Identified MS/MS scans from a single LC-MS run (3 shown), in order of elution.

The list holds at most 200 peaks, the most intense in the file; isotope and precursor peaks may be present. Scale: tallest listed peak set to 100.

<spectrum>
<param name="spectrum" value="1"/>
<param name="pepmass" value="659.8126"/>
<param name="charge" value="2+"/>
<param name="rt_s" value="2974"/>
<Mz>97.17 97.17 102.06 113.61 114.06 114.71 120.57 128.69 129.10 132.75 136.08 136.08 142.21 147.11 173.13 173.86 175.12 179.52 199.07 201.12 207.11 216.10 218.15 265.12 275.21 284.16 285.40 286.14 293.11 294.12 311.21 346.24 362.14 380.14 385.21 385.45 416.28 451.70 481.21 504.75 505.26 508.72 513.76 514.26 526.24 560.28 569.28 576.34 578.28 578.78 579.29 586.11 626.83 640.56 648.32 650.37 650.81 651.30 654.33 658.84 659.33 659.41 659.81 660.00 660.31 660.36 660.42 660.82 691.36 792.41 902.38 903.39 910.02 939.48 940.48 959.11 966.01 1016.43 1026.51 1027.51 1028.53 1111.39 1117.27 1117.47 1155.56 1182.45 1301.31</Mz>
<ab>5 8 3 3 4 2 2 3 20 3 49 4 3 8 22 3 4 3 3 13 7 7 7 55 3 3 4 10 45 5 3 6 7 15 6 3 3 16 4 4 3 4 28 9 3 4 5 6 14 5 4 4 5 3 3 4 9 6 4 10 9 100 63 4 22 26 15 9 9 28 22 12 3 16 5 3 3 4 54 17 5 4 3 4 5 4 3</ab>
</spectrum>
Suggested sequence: YESFTDTEKAK
Conf.: near certain, 99%
Modifications: none; Formula: C58H87N13O22; Share of listed intensity explained: 57%
Interpreted peaks: parent++ = 659.81; a_2 = 265.12; y_9 = 1026.51; Imm-Y = 136.08; b_2 = 293.11; y_9++ = 513.76; y_7 = 792.41; parent++ isotope = 660.31; y_1-H2O = 129.10; y_9 isotope = 1027.51; y_8 = 939.48; b_3 = 380.14; y_10++ = 578.28; y_2-NH3 = 201.12; parent-H2O++ = 650.81; parent++ 2nd isotope = 660.82; y_9++ isotope = 514.26; y_6 = 691.36; y_1 = 147.11; y_2 = 218.15; b_3-H2O = 362.14; y_3 = 346.24; y_5 = 576.34; y_10 = 1155.56; y_8 isotope = 940.48; y_10-H2O++ = 569.28; b_2 isotope = 294.12; y_9 2nd isotope = 1028.53; y_10++ isotope = 578.78; y_9-H2O++ = 504.75; y_10++ 2nd isotope = 579.29; y_9-H2O++ isotope = 505.26; Imm-E = 102.06

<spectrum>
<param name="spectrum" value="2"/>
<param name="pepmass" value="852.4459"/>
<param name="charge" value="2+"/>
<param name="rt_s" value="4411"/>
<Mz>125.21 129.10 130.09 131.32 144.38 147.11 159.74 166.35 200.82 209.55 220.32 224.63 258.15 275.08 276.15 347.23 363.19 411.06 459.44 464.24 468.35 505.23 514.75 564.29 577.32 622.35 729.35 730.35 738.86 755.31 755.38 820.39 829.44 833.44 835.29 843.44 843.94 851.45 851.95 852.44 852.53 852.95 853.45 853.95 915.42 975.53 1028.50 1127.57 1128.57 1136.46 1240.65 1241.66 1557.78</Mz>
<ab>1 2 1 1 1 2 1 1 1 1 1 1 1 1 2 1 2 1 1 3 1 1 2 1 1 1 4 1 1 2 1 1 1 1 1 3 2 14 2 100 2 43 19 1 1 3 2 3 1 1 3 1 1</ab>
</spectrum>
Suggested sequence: VQRETDGEIVITSEK
Conf.: near certain, 99%
Modifications: none; Formula: C71H122N20O28; Share of listed intensity explained: 85%; Protein's organism: Drosophila melanogaster
Interpreted peaks: parent++ = 852.44; parent++ isotope = 852.95; parent++ 2nd isotope = 853.45; b_6 = 729.35; y_4 = 464.24; y_9 = 975.53; b_11 = 1240.65; b_10 = 1127.57; parent-H2O++ = 843.44; y_1 = 147.11; b_9 = 1028.50; b_9++ = 514.75; y_1-H2O = 129.10; y_3 = 363.19; parent-H2O++ isotope = 843.94; y_2 = 276.15; b_6 isotope = 730.35; y_5 = 577.32; y_2-H2O = 258.15; b_14 = 1557.78; b_8 = 915.42; parent++ 3rd isotope = 853.95; b_10++ = 564.29; b_10 isotope = 1128.57; b_11 isotope = 1241.66; y_1-NH3 = 130.09

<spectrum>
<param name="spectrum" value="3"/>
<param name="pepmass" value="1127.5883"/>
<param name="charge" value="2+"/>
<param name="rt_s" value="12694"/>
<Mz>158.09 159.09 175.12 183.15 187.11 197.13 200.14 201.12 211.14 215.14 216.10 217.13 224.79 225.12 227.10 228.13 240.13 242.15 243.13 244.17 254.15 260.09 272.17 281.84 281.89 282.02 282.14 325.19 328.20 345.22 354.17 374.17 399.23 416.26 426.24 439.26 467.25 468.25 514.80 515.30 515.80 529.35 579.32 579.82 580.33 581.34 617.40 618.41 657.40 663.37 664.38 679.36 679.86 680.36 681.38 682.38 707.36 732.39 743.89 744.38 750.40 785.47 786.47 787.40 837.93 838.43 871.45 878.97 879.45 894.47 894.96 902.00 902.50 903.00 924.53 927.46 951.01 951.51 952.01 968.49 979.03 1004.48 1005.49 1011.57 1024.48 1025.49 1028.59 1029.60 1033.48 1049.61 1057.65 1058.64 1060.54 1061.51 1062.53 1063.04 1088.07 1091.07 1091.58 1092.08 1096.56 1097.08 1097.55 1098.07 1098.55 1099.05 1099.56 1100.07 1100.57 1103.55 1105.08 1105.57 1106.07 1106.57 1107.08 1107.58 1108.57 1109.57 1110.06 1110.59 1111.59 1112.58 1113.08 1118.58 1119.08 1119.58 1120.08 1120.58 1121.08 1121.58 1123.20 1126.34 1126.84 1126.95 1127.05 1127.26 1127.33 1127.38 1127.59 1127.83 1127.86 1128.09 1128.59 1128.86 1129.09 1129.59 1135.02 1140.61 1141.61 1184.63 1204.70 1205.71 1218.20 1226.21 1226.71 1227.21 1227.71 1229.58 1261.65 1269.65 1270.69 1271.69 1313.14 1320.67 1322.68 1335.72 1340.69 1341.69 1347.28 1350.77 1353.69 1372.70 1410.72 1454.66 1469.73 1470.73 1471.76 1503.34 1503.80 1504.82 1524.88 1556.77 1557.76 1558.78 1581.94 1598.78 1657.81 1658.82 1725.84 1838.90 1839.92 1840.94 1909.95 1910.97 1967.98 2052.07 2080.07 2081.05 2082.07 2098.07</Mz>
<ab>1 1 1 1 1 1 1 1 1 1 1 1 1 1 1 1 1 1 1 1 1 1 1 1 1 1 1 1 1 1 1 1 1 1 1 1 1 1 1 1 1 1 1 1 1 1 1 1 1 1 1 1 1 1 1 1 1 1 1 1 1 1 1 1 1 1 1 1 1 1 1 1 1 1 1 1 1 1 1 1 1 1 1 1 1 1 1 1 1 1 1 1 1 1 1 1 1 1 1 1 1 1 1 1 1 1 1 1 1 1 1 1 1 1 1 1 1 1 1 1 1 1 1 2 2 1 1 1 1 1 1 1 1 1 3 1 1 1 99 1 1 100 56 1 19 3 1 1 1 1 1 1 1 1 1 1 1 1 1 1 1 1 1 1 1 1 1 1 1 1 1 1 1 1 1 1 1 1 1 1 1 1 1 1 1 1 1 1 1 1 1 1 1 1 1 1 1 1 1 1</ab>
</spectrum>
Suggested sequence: (-17.03)-QLELLTSEAEESRQQLAGLR
Conf.: near certain, 99%
Modifications: cyclisation to pyroglutamate on the N-terminus; Formula: C95H160N28O35; Share of listed intensity explained: 91%; Protein's organism: Drosophila melanogaster
Interpreted peaks: parent++ isotope = 1128.09; parent++ = 1127.59; parent++ 2nd isotope = 1128.59; parent++ 3rd isotope = 1129.09; parent-H2O++ isotope = 1119.08; parent-H2O++ = 1118.58; y_12++ = 679.36; y_1 = 175.12; parent-H2O++ 2nd isotope = 1119.58; y_17++ = 951.01; parent-H2O++ 3rd isotope = 1120.08; y_12++ isotope = 679.86; b_4 = 467.25; y_10++ = 579.32; y_17++ isotope = 951.51; b_6 = 681.38; b_19 = 2080.07; y_15-NH3 = 1657.81; b_19 isotope = 2081.05; y_7 = 785.47; y_14-NH3 = 1556.77; y_9 = 1028.59; y_3 = 345.22; y_4 = 416.26; b_3 = 354.17; y_10++ isotope = 579.82; y_17++ 2nd isotope = 952.01; y_11-NH3 = 1269.65; y_12-NH3 = 1340.69; a_4 = 439.26; y_15-NH3 isotope = 1658.82; y_9-NH3 = 1011.57; b_19 2nd isotope = 2082.07; y_5 = 529.35; b_17 isotope = 1910.97; y_3-NH3 = 328.20; b_16 = 1838.90; b_4 isotope = 468.25; b_16 isotope = 1839.92; b_17 = 1909.95; b_7-H2O = 750.40; y_6 = 657.40; y_10-NH3 = 1140.61; int(LT) = 215.14; b_8-H2O = 879.45; int(QL) = 242.15; y_12++ 2nd isotope = 680.36; y_16++ = 894.47; b_6 isotope = 682.38; y_12-NH3 isotope = 1341.69; y_1-NH3 = 158.09; y_4-NH3 = 399.23; y_14++ = 787.40; a_2 = 197.13; a_19 = 2052.07; b_9 = 968.49; b_15 = 1725.84; y_15++ = 837.93; b_2 = 225.12; y_15++ isotope = 838.43; b_6-H2O = 663.37; y_7 isotope = 786.47; y_8-NH3 = 924.53; y_9 isotope = 1029.60; int(LE) = 243.13; y_13++ = 743.89; y_13++ isotope = 744.38; b_6-H2O isotope = 664.38

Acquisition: Organism(s): Drosophila melanogaster. Recorded for this sample: strain: S2R+; material: cells; genotype: control knockdown (lacZ dsRNA). Proteolytic enzyme: trypsin. The instrument in this experiment was Q Exactive Plus; ions were fragmented by HCD.